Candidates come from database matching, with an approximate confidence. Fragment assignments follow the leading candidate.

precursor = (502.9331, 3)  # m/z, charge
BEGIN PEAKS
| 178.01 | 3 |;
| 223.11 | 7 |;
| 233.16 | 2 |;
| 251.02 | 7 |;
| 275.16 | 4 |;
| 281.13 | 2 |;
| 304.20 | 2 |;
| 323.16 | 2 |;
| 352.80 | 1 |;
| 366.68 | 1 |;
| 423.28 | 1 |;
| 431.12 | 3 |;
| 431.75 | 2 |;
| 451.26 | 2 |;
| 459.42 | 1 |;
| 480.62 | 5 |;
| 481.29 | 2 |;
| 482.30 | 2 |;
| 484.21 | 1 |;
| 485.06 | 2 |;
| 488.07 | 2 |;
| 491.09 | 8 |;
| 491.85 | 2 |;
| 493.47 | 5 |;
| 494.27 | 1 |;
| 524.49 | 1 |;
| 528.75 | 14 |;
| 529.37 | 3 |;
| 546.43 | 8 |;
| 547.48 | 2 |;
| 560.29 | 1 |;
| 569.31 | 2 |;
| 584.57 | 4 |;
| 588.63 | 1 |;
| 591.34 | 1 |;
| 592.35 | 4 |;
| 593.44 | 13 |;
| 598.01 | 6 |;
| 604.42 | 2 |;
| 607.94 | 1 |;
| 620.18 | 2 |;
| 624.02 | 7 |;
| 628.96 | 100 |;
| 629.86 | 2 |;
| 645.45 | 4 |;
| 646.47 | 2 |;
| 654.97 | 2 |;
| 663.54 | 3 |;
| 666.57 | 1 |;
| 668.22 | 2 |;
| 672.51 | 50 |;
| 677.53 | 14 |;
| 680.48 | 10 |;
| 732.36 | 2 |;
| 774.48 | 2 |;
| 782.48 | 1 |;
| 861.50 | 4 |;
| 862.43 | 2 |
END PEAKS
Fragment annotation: y2 = 275.16 | y4 = 491.09 | y10^2+ = 528.75 | y11^2+ = 593.44 | y12^2+ = 628.96 | y13^2+ = 672.51 | b2 = 251.02 | b13^2+ = 680.48 | a2 = 223.11
Possible sequences:
- YSAEGPQGLLTDKK - 0.99
Mods: none | Molecular formula: C66H107N17O23 | Theoretical neutral mass: 1505.7726 Da | Precursor error: +3.2 ppm | From protein: FMN-dependent NADH:quinone oxidoreductase (azoR, Q932K5) | Protein positions: 124-137 | Taxon: Staphylococcus aureus

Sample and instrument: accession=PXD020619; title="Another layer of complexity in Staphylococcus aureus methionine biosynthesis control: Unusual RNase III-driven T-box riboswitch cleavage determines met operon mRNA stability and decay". The specimen is from Staphylococcus aureus subsp. aureus str. Newman. Sample details: strain: Newman; material: cells; medium: chemically defined medium without methionine; treatment: methionine addition after methionine deprivation; dose: 10 mM methionine; time: 60 min after methionine addition; method: Orbitrap Elite, label-free. The proteins had been digested by trypsin. Spectra were acquired by CID fragmentation. Fragment m/z values are accurate only to about 0.5.